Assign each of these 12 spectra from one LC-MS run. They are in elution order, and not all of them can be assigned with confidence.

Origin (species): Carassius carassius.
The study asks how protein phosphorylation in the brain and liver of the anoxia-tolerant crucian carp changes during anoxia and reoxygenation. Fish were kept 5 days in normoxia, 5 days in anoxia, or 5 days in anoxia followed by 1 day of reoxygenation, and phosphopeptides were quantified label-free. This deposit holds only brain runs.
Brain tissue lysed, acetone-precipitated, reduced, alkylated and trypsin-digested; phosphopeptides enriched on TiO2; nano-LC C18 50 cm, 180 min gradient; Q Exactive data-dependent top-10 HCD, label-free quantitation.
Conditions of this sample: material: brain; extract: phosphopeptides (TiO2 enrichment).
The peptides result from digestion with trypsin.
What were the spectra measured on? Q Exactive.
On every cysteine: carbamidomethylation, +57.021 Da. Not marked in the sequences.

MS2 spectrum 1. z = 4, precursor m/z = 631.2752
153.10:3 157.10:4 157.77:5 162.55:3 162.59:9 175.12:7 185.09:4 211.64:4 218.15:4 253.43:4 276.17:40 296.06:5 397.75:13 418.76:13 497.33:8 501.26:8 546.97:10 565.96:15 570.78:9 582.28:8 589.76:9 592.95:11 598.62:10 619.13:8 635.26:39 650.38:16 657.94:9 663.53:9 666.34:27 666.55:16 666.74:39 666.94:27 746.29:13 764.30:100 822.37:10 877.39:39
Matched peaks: {"internal GV": 157.10, "y1": 175.12, "y2": 276.17, "b5": 501.26, "y5": 635.26, "y6-H2O": 746.29, "y6": 764.30, "y7": 877.39}
Peptide call: KTDGVKESSES[Phospho]TNTTIEDEDTR - 0.20; else KTDGVKESS[Phospho]ESTNTTIEDEDTR - 0.20; else KTDGVKES[Phospho]SESTNTTIEDEDTR - 0.20; else KTDGVKESSEST[Phospho]NTTIEDEDTR - 0.10
These differ only in where the modification sits.

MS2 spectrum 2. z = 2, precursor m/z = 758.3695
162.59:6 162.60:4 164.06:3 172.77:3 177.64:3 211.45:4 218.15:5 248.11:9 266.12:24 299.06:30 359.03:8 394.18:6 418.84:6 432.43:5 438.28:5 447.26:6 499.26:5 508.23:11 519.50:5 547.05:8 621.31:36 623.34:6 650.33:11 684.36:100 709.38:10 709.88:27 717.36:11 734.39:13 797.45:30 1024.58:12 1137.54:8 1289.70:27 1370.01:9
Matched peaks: {"y2": 218.15, "b3-H2O": 248.11, "b3": 266.12, "b4": 394.18, "y5": 447.26, "b5": 508.23, "b6": 621.31, "y8-H3PO4": 684.36, "precursor-H3PO4++": 709.38, "b7-NH3": 717.36, "b7": 734.39, "y9-H3PO4": 797.45, "y11-H3PO4": 1024.58, "y13-H3PO4": 1289.70}
Peptide call: GAHQNIIPAS[Phospho]TGAAK - 0.95
Modifications: phosphorylation on S10
Share of listed intensity explained: 66%
Bond coverage: 7 of 14
Stretches of unproven order: G1-H3, P8-S10, T11-A13, A14-K15

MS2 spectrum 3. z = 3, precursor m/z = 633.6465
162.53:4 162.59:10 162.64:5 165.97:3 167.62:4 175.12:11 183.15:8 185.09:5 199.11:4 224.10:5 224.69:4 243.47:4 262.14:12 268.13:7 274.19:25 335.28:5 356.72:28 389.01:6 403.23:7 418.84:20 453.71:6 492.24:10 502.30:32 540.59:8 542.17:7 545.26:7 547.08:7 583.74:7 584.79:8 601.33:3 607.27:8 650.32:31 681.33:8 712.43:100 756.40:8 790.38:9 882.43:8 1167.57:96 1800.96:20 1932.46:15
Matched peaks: {"y1": 175.12, "y2": 274.19, "y6++": 356.72, "y3": 403.23, "internal FTKD": 492.24, "y4": 502.30, "b10-H3PO4++": 545.26, "y6": 712.43, "y13-H3PO4++": 756.40}
Peptide call: AAFTKDES[Phospho]KEPIVEVR - 0.65; else AAFT[Phospho]KDESKEPIVEVR - 0.25
These differ only in where the modification sits.

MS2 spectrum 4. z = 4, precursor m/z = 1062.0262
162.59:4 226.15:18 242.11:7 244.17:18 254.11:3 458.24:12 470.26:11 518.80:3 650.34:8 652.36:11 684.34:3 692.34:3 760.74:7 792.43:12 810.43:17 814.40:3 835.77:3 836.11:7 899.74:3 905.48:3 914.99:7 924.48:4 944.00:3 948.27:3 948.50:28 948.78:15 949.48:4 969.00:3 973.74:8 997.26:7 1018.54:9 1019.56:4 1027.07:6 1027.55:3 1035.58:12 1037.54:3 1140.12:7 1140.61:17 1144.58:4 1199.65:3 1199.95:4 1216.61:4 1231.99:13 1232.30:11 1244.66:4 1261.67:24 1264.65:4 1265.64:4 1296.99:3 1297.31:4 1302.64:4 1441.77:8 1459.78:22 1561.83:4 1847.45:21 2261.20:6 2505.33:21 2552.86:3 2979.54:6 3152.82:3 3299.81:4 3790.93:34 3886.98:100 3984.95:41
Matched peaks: {"y2-H2O": 226.15, "b3-H2O": 242.11, "y2": 244.17, "y4": 470.26, "y8-H2O": 792.43, "y8": 810.43, "b9-H3PO4": 814.40, "y24+++": 835.77, "y24+++ 13C": 836.11, "y18-H2O++": 905.48, "y20++": 1027.07, "y10": 1035.58, "precursor-H3PO4++++": 1037.54, "y22++": 1140.12, "y12-NH3": 1244.66, "y12": 1261.67, "b13-H3PO4": 1265.64, "y36+++": 1296.99, "y14-H2O": 1441.77, "y14": 1459.78, "y35-H3PO4++": 1847.45, "y22-H2O": 2261.20, "y24": 2505.33, "y28": 2979.54, "y36-H3PO4": 3790.93, "b38-NH3": 3984.95}
Peptide call: STAPPPPS[Phospho]PEPKPPVT[Phospho]PEPEPKPAVTPTPEPKPAATPEPK - 0.80

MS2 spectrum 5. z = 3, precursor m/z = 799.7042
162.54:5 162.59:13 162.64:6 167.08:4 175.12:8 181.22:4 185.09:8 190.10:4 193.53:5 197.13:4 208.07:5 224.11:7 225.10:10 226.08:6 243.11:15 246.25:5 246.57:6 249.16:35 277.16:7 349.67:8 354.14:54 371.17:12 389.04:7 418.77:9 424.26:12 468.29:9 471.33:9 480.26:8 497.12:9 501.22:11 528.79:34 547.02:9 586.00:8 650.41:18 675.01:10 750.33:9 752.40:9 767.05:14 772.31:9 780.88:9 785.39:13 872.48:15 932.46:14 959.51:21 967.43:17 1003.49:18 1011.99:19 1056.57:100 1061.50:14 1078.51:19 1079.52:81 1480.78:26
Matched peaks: {"a2": 249.16, "b2": 277.16, "y4": 471.33, "y9++": 480.26, "y10++": 528.79, "y14++": 752.40, "precursor-H3PO4+++": 767.05, "y8": 872.48, "y9": 959.51, "y19-H3PO4++": 1011.99, "y10": 1056.57}
Peptide call: YLS[Phospho]FSSEKDGFPSGEQSPVKK - 0.40; else YLSFS[Phospho]SEKDGFPSGEQSPVKK - 0.30; else YLSFSS[Phospho]EKDGFPSGEQSPVKK - 0.15
These differ only in where the modification sits.

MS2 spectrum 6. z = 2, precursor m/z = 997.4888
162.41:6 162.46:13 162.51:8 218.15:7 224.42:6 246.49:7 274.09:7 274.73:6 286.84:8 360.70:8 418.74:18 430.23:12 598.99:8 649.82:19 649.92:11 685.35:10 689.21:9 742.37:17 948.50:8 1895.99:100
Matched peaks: {"y2": 218.15, "y4": 430.23, "y7": 685.35, "y8": 742.37, "precursor-H3PO4++": 948.50}
Peptide call: RAS[Phospho]GQAFEVILGSPAPDAK - 0.60

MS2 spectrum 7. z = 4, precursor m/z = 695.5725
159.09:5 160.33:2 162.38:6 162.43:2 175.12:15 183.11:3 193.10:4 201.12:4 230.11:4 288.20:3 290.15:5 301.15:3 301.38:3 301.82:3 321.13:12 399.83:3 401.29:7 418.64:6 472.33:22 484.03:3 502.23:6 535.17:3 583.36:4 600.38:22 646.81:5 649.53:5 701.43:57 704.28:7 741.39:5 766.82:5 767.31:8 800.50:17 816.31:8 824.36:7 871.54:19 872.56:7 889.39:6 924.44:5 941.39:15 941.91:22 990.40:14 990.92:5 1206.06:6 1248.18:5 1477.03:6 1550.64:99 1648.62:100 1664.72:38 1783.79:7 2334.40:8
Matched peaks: {"y1": 175.12, "internal VT-H2O": 183.11, "a2": 193.10, "internal VT": 201.12, "internal TQ": 230.11, "y2": 288.20, "internal TQA": 301.15, "y3": 401.29, "y4": 472.33, "y5-NH3": 583.36, "y5": 600.38, "y6": 701.43, "b12++": 767.31, "y7": 800.50, "b13-NH3++": 816.31, "b14-H3PO4++": 824.36, "y8": 871.54, "b7": 924.44, "b16-H3PO4++": 941.39, "b16++": 990.40, "b13-H3PO4": 1550.64, "b13": 1648.62}
Peptide call: GYFEDRRPS[Phospho]ANCDPYAVTQALIR - 0.98
Modifications: phosphorylation on S9
Share of listed intensity explained: 69%
Bond coverage: 11 of 22
Stretches of unproven order: G1-R7, P8-C12, P14-Y15

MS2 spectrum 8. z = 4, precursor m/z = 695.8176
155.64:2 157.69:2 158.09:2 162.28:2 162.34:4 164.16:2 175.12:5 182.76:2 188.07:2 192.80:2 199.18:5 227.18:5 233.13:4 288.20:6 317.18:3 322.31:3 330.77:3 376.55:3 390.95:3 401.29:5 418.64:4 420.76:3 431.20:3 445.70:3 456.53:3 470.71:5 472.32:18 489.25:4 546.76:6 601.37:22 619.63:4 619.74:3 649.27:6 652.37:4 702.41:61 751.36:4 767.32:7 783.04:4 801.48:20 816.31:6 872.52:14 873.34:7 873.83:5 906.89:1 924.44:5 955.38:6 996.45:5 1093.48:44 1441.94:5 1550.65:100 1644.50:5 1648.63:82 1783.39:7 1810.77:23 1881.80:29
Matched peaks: {"y1-NH3": 158.09, "y1": 175.12, "internal LI-CO": 199.18, "internal LI": 227.18, "y2": 288.20, "y3": 401.29, "y4": 472.32, "y5": 601.37, "y6": 702.41, "y7": 801.48, "b13-NH3++": 816.31, "y8": 872.52, "b14++": 873.34, "b7": 924.44, "b13-H3PO4": 1550.65, "b13": 1648.63, "b15-H3PO4": 1810.77, "b16-H3PO4": 1881.80}
Peptide call: GYFEDRRPS[Phospho]ANCDPYAVTEALIR - 0.95
Modifications: phosphorylation on S9
Share of listed intensity explained: 70%
Bond coverage: 11 of 22
Stretches of unproven order: G1-R7, P8-D13

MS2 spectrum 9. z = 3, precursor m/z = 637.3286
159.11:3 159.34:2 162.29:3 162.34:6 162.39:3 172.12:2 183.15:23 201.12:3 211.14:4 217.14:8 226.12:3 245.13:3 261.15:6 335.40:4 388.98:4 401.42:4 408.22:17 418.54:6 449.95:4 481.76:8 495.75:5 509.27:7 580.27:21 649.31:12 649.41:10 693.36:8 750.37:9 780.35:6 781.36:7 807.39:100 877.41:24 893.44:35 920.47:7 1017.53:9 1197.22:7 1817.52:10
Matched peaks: {"internal LP-CO": 183.15, "internal LP": 211.14, "a2": 217.14, "b2": 245.13, "y2": 261.15, "y3": 408.22, "b8++": 495.75, "y10++": 509.27, "y5": 580.27, "y6": 693.36, "y7": 750.37, "b6": 780.35, "y8": 807.39, "b7": 893.44, "y9": 920.47, "y10": 1017.53}
Peptide call: MLDKEYLPIGGLGDFNK - 0.99
Modifications: none
Share of listed intensity explained: 68%
Bond coverage: 10 of 16
Stretches of unproven order: M1-L2, D3-Y6, G13-D14, N16-K17

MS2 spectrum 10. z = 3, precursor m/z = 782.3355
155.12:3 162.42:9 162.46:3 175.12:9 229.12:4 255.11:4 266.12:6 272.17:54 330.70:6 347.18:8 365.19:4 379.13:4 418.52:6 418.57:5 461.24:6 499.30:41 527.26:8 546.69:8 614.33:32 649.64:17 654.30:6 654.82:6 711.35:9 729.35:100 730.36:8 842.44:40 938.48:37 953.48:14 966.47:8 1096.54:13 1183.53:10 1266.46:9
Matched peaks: {"y1": 175.12, "internal HQ": 266.12, "y2": 272.17, "b3-H2O": 347.18, "b3": 365.19, "y4": 499.30, "b10-H3PO4++": 527.26, "y5": 614.33, "y6": 729.35, "y7": 842.44, "y10-H3PO4": 1096.54}
Peptide call: NLHQSGFS[Phospho]LSGS[Phospho]QIDDNIPR - 0.40; else NLHQS[Phospho]GFSLSGS[Phospho]QIDDNIPR - 0.25; else NLHQSGFSLS[Phospho]GS[Phospho]QIDDNIPR - 0.15; else NLHQSGFS[Phospho]LS[Phospho]GSQIDDNIPR - 0.05
These differ only in where the modification sits.

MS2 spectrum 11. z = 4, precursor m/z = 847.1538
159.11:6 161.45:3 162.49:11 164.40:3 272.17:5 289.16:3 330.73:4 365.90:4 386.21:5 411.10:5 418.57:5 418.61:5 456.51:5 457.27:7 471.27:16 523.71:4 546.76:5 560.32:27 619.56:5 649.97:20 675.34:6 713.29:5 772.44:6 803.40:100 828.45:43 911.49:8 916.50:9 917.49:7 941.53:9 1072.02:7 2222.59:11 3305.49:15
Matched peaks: {"y2": 289.16, "b7++": 386.21, "b9++": 471.27, "y5": 560.32, "y6": 675.34, "y8": 803.40, "b8": 828.45, "y9": 916.50, "b9": 941.53}
Peptide call: HGHLNIVGLVGSIDNDFCGTDM[Oxidation]TIGADSALNR - 0.90
Modifications: oxidation on M22
Share of listed intensity explained: 59%
Bond coverage: 8 of 31
Stretches of unproven order: H1-V7, V10-T23, G25-A26, S28-L30, N31-R32

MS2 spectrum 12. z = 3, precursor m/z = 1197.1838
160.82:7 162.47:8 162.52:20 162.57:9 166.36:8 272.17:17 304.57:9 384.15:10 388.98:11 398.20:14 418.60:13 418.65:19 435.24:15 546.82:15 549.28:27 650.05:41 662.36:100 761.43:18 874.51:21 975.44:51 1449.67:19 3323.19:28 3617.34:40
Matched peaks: {"y2": 272.17, "y3": 435.24, "y4": 549.28, "y5": 662.36, "y6": 761.43, "y7": 874.51, "b9": 975.44, "y12": 1449.67}
Peptide call: KGPDLGEYDPLTQADS[Phospho]EDETEDDDLVLNYPR - 0.55; else KGPDLGEYDPLT[Phospho]QADSEDETEDDDLVLNYPR - 0.30; else KGPDLGEYDPLTQADSEDET[Phospho]EDDDLVLNYPR - 0.05
These differ only in where the modification sits.